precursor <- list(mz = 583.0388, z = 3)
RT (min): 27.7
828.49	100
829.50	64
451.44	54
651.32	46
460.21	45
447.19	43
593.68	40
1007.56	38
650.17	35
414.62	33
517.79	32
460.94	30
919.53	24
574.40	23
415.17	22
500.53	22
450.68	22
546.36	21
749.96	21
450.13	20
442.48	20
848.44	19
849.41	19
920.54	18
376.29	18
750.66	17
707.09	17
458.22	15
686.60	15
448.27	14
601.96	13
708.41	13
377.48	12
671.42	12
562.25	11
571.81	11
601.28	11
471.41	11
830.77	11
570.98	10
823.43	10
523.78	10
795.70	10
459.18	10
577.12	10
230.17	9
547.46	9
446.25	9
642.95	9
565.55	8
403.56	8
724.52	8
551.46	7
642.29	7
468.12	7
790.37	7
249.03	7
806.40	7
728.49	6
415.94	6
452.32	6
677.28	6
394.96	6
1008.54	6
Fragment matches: 376.29 -> y1 +K(+229.16) | 447.19 -> y2 +A | 546.36 -> y3 +V | 828.49 -> y6 +PNA | 414.62 -> y6^2 | 593.68 -> y7^2 +K(+229.16) | 650.17 -> y8^2 +I | 749.96 -> y10^2 +SI | 823.43 -> y11^2 +F | 249.03 -> b2 +TF | 562.25 -> b5 +SII | 919.53 -> b6 +K(+229.16) | 460.21 -> b6^2 | 601.28 -> b9^2 +PNA | 651.32 -> b10^2 +V | 686.60 -> b11^2 +A | 451.44 -> b6-H2O^2 | 577.12 -> parent-H2O^3 | 448.27 -> y2 isotope | 547.46 -> y3 isotope | 829.50 -> y6 isotope | 920.54 -> b6 isotope
Peptide call: TFSIIK(+229.16)PNAVAK(+229.16) - very high, 99%
Formula: C76[13C]8H141N17[15N]2O20; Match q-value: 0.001; Neutral mass: 1746.095 Da

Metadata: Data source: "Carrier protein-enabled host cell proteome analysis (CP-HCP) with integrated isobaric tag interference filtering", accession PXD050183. Sample origin: Escherichia coli. Conditions of this sample: strain: DH5-alpha; material: cell lysate digest; medium: LB broth. Digestion protease: trypsin. The instrument in this experiment was Orbitrap Fusion; ions were fragmented by CID. Fragments were measured at unit resolution, so match them within 0.5 m/z.